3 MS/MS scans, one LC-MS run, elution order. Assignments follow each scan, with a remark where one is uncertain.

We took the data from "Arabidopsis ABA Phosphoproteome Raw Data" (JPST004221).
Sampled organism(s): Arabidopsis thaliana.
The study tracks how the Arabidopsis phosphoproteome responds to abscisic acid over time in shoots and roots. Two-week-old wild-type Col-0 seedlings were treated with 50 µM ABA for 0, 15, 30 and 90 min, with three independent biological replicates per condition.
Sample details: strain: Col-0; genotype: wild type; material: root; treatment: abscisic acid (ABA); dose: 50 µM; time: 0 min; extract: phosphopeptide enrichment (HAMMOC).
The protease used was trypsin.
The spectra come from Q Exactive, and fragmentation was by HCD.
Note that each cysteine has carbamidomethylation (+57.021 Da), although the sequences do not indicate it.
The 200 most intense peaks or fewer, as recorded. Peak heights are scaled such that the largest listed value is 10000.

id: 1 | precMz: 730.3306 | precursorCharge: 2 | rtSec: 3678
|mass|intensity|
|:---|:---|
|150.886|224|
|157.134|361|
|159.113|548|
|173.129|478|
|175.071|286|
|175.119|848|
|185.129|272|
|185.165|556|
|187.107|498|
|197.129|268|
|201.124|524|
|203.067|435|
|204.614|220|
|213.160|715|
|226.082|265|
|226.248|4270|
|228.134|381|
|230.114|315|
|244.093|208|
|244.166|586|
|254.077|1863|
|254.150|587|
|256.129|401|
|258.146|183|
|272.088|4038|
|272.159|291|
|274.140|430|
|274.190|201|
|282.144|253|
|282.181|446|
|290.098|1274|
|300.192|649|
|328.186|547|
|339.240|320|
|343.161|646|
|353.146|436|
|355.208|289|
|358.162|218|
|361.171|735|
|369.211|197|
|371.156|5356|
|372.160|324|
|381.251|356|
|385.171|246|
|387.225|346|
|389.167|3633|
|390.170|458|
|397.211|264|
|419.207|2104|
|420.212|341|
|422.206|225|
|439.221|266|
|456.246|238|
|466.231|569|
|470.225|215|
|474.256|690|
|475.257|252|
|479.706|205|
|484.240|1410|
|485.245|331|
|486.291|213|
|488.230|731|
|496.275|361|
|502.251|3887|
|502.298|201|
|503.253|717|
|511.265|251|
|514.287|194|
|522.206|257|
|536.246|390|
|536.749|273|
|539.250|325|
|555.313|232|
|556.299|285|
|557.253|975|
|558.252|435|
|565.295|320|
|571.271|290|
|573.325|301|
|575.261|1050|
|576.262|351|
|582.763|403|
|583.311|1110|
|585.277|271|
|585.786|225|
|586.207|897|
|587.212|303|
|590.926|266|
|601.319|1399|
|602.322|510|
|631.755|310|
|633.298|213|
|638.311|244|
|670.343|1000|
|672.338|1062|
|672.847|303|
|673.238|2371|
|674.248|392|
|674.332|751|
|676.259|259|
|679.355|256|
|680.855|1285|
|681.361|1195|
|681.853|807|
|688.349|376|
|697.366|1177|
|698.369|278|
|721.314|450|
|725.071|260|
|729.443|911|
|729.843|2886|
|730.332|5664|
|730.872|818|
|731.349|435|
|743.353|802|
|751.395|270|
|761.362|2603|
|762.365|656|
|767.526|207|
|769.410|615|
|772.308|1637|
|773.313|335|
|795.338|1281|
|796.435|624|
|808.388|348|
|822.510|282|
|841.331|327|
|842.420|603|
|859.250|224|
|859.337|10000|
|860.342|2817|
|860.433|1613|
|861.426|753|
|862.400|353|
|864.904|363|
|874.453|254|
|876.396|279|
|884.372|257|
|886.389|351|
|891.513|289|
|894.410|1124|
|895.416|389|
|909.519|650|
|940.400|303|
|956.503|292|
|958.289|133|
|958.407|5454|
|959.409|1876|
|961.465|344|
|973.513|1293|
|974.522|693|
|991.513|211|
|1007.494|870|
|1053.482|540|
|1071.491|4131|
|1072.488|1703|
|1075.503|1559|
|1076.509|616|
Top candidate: DSSVLVSVSS[Phospho]PM[Oxidation]R
Probability correct: 99%
Matched peaks: 859.34 = y7; 730.33 = prec++; 958.41 = y8; 371.16 = b4-H2O; 1071.49 = y9; 272.09 = b3-H2O; 502.25 = b5; 389.17 = b4; 860.34 = y7 isotope; 761.36 = y7-H3PO4; 673.24 = y5; 419.21 = y3; 959.41 = y8 isotope; 1072.49 = y9 isotope; 772.31 = y6; 860.43 = y8-H3PO4; 484.24 = b5-H2O; 601.32 = b6; 973.51 = y9-H3PO4; 795.34 = y7-CH4SO; 290.10 = b3; 894.41 = y8-CH4SO; 583.31 = b6-H2O; 575.26 = y5-H3PO4; 670.34 = b7-H2O; 586.21 = y4; 1007.49 = y9-CH4SO; 175.12 = y1; 674.33 = y6-H3PO4; 361.17 = a4; 488.23 = y4-H3PO4; 503.25 = b5 isotope; 213.16 = int. VL; 974.52 = y9-H3PO4 isotope; 474.26 = a5; 762.37 = y7-H3PO4 isotope; 300.19 = int. SVL; 769.41 = b8-H2O; 185.17 = int. VL-CO; 159.11 = int. SV-CO; 1053.48 = y9-H2O; 602.32 = b6 isotope; 187.11 = int. SV; 390.17 = b4 isotope; 282.18 = int. SVL-H2O; 203.07 = b2; 274.14 = int. SSV; 256.13 = int. SSV-H2O; 536.25 = y9++; 895.42 = y8-CH4SO isotope; 688.35 = b7; 576.26 = y5-H3PO4 isotope; 387.23 = int. SSVL; 420.21 = y3 isotope; 773.31 = y6 isotope; 485.25 = b5-H2O isotope; 841.33 = y7-H2O; 372.16 = b4-H2O isotope; 940.40 = y8-H2O; 587.21 = y4 isotope; 573.33 = a6; 355.21 = y3-CH4SO; 175.07 = a2; 536.75 = y9++ isotope; 522.21 = y4-CH4SO; 874.45 = b9; 475.26 = a5 isotope; 585.79 = y10++; 479.71 = y8++

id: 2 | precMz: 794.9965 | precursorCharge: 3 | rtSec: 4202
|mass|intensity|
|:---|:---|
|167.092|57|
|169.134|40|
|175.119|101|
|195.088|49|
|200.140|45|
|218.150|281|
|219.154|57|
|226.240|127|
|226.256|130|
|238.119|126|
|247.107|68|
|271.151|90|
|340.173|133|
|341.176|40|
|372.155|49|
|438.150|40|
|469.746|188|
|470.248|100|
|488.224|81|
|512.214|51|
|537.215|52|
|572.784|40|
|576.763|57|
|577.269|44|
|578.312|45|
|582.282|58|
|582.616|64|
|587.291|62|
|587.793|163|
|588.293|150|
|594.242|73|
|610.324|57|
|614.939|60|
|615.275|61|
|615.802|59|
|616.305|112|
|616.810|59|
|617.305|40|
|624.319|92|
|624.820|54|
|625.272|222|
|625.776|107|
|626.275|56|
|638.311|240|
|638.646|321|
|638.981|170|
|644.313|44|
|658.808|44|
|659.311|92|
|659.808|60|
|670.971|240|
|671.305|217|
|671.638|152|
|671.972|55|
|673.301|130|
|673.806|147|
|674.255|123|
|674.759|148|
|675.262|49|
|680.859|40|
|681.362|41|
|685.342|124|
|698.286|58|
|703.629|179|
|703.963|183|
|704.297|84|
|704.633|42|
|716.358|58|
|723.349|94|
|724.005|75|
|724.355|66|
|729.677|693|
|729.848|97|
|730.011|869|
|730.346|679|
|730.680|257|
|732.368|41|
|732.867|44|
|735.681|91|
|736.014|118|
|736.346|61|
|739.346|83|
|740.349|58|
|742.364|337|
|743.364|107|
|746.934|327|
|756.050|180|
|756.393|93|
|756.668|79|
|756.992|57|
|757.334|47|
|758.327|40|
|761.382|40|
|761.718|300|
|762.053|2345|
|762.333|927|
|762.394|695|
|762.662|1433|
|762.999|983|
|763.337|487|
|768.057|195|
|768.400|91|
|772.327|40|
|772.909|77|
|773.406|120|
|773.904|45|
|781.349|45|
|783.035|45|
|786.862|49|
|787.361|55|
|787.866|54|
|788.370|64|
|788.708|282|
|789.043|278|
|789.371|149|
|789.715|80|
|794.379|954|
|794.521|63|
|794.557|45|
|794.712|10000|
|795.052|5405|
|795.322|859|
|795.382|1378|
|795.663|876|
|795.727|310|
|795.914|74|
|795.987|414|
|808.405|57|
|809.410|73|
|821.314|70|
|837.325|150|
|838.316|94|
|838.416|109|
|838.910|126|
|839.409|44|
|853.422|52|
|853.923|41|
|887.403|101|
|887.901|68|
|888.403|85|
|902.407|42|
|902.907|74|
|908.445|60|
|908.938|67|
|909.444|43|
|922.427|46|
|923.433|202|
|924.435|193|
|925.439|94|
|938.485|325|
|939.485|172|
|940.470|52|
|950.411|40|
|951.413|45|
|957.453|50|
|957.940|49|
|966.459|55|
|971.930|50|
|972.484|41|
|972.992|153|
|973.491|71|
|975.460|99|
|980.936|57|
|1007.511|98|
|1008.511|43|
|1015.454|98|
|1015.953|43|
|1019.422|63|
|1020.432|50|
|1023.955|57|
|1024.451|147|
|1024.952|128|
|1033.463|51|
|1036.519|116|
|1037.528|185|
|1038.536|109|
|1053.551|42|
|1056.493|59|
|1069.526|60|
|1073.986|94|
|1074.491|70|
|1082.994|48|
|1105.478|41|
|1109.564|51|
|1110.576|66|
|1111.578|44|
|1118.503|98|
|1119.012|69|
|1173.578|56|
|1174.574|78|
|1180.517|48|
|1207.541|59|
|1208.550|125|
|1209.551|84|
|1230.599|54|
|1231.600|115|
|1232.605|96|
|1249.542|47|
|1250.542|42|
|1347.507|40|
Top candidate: [Gln->pyro-Glu]-QYPAS[Phospho]PDRYHS[Phospho]PVGPFHER
Probability correct: 90%
Matched peaks: 762.66 = prec-H3PO4+++ isotope; 763.00 = prec-H3PO4+++ 2nd isotope; 762.33 = prec-H3PO4+++; 763.34 = prec-H3PO4+++ 3rd isotope; 742.36 = y6; 938.49 = y8; 469.75 = y8++; 703.96 = y17+++ isotope; 703.63 = y17+++; 939.49 = y8 isotope; 838.91 = y14-H3PO4++ isotope; 685.34 = y5; 838.42 = y14-H3PO4++; 743.36 = y6 isotope; 887.40 = y14++; 175.12 = y1; 470.25 = y8++ isotope; 1007.51 = y9-H3PO4; 888.40 = y14++ 2nd isotope; 704.30 = y17+++ 2nd isotope; 821.31 = b13++; 247.11 = a2; 887.90 = y14++ isotope; 512.21 = b5-H3PO4; 372.16 = b3; 1180.52 = b10-H3PO4; 839.41 = y14-H3PO4++ 2nd isotope; 732.87 = y12-H3PO4++ isotope; 1008.51 = y9-H3PO4 isotope; 704.63 = y17+++ 3rd isotope; 1105.48 = y9; 732.37 = y12-H3PO4++; 572.78 = y10-H3PO4++; 772.33 = b13-H3PO4++; 1347.51 = b11-H3PO4

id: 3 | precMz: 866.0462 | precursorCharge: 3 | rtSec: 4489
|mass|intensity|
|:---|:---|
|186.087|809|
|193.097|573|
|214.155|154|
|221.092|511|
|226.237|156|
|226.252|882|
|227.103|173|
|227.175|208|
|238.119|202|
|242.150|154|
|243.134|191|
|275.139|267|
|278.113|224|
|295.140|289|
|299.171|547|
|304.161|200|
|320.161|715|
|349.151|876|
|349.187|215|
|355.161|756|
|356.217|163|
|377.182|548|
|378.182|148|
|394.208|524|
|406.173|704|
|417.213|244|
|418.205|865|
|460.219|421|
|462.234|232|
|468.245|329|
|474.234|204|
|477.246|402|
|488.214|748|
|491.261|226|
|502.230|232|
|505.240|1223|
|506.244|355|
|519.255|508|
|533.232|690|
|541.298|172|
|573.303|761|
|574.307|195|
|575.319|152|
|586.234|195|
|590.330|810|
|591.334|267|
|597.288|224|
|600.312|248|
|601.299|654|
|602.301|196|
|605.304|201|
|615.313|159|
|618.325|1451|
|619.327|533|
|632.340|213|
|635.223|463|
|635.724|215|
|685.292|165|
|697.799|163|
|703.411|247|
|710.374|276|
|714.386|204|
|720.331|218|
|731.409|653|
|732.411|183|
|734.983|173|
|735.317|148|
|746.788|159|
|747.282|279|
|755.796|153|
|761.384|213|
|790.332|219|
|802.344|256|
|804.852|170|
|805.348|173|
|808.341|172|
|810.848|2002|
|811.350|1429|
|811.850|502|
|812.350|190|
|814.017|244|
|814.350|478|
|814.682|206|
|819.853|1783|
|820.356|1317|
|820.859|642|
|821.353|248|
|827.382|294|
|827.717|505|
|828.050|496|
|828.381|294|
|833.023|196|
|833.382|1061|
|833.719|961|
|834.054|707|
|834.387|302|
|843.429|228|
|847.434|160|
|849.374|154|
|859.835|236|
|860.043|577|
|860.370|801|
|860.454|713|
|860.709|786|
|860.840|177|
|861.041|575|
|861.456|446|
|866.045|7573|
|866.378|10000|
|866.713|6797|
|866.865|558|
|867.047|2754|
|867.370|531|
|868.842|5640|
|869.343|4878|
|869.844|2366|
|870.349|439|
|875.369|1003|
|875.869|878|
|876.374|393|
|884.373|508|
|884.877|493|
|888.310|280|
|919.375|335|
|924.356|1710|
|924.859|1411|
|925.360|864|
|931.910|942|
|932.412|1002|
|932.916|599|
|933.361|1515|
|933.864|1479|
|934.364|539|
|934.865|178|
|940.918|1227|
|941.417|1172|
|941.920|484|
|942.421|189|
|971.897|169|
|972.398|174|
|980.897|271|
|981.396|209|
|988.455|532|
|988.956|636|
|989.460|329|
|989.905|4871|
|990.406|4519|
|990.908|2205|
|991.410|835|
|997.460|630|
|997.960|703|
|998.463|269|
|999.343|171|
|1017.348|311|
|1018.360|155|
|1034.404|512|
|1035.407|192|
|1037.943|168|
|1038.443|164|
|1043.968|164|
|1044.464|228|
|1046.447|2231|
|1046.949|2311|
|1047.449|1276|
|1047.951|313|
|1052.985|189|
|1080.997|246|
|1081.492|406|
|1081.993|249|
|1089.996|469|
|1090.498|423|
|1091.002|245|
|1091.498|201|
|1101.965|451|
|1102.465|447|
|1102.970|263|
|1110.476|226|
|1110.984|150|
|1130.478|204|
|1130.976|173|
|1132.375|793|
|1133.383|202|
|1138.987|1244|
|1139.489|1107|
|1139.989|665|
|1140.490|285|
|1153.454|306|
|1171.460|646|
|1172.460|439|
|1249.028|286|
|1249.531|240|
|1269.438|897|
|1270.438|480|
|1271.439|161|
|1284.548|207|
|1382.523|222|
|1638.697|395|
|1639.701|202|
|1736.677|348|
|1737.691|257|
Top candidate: VGYGQILEPEQIHDES[Phospho]STDNER
Probability correct: 50%
Other candidates: VGYGQILEPEQIHDESS[Phospho]TDNER, probability 35%; VGYGQILEPEQIHDESST[Phospho]DNER, probability 10%
Matched peaks, assuming the first: 866.38 = prec+++ isotope; 866.05 = prec+++; 866.71 = prec+++ 2nd isotope; 868.84 = y14++; 869.34 = y14++ isotope; 989.91 = y16++; 990.41 = y16++ isotope; 867.05 = prec+++ 3rd isotope; 869.84 = y14++ 2nd isotope; 1046.95 = y17++ isotope; 1046.45 = y17++; 990.91 = y16++ 2nd isotope; 819.85 = y14-H3PO4++; 924.36 = y15-H2O++; 933.36 = y15++; 933.86 = y15++ isotope; 618.33 = b6; 924.86 = y15-H2O++ isotope; 820.36 = y14-H3PO4++ isotope; 1047.45 = y17++ 2nd isotope; 1138.99 = y19++; 940.92 = y16-H3PO4++; 505.24 = b5; 941.42 = y16-H3PO4++ isotope; 1139.49 = y19++ isotope; 833.38 = prec-H3PO4+++; 833.72 = prec-H3PO4+++ isotope; 1269.44 = y10; 349.15 = int. YGQ; 418.21 = y3; 925.36 = y15-H2O++ 2nd isotope; 991.41 = y16++ 3rd isotope; 590.33 = a6; 186.09 = int. GQ; 860.37 = prec-H2O+++ isotope; 1132.38 = y9; 860.71 = prec-H2O+++ 2nd isotope; 355.16 = int. PEQ; 488.21 = b5-NH3; 320.16 = b3; 860.45 = b8; 834.05 = prec-H3PO4+++ 2nd isotope; 406.17 = int. GYGQ; 997.96 = y17-H3PO4++ isotope; 533.23 = y4; 1139.99 = y19++ 2nd isotope; 601.30 = b6-NH3; 731.41 = b7; 1171.46 = y10-H3PO4; 820.86 = y14-H3PO4++ 2nd isotope; 997.46 = y17-H3PO4++; 860.04 = prec-H2O+++; 861.04 = prec-H2O+++ 3rd isotope; 193.10 = int. GY-CO; 377.18 = b4; 299.17 = int. GQI; 934.36 = y15++ 2nd isotope; 619.33 = b6 isotope; 1034.40 = y9-H3PO4; 221.09 = int. GY; 884.37 = y15-H3PO4++; 884.88 = y15-H3PO4++ isotope; 941.92 = y16-H3PO4++ 2nd isotope; 1270.44 = y10 isotope; 814.35 = y20+++ isotope; 1090.00 = y19-H3PO4++; 635.22 = y10++; 1101.97 = y18-NH3++; 1102.47 = y18-NH3++ isotope; 1172.46 = y10-H3PO4 isotope; 870.35 = y14++ 3rd isotope; 1090.50 = y19-H3PO4++ isotope; 477.25 = a5; 1638.70 = y14-H3PO4; 506.24 = b5 isotope; 1736.68 = y14; 919.38 = y8-H3PO4; 468.25 = int. PEQI; 1047.95 = y17++ 3rd isotope; 1017.35 = y8; 834.39 = prec-H3PO4+++ 3rd isotope; 1249.03 = y21++; 1140.49 = y19++ 3rd isotope; 888.31 = y7; 747.28 = y12-NH3++; 980.90 = y16-H2O++; 998.46 = y17-H3PO4++ 2nd isotope; 591.33 = a6 isotope; 1102.97 = y18-NH3++ 2nd isotope; 1737.69 = y14 isotope; 600.31 = b6-H2O; 821.35 = y14-H3PO4++ 3rd isotope; 703.41 = a7; 1091.00 = y19-H3PO4++ 2nd isotope; 814.02 = y20+++; 1249.53 = y21++ isotope; 859.84 = y14-H2O++; 462.23 = int. YGQI; 843.43 = b8-NH3; 1110.48 = y18++; 278.11 = int. GYG; 1382.52 = y11; 790.33 = y7-H3PO4; 720.33 = int. PEQIHD; 635.72 = y10++ isotope; 349.19 = a4; 981.40 = y16-H2O++ isotope; 227.18 = int. IL; 1284.55 = y11-H3PO4; 814.68 = y20+++ 2nd isotope; 714.39 = b7-NH3; 1130.48 = y19-NH3++; 1133.38 = y9 isotope; 1639.70 = y14-H3PO4 isotope; 1091.50 = y19-H3PO4++ 3rd isotope; 605.30 = int. PEQIH; 304.16 = y2; 602.30 = b6-NH3 isotope; 833.02 = y21+++; 586.23 = y10-H3PO4++; 1035.41 = y9-H3PO4 isotope; 243.13 = int. LE; 942.42 = y16-H3PO4++ 3rd isotope; 732.41 = b7 isotope; 934.87 = y15++ 3rd isotope; 1130.98 = y19-NH3++ isotope; 227.10 = int. EP; 999.34 = y8-H2O; 1037.94 = y17-NH3++; 1038.44 = y17-NH3++ isotope; 356.22 = int. ILE; 1271.44 = y10 2nd isotope; 746.79 = y12-H2O++; 1018.36 = y8 isotope; 242.15 = int. QI; 214.16 = int. QI-CO; 755.80 = y12++; 1110.98 = y18++ isotope; 378.18 = b4 isotope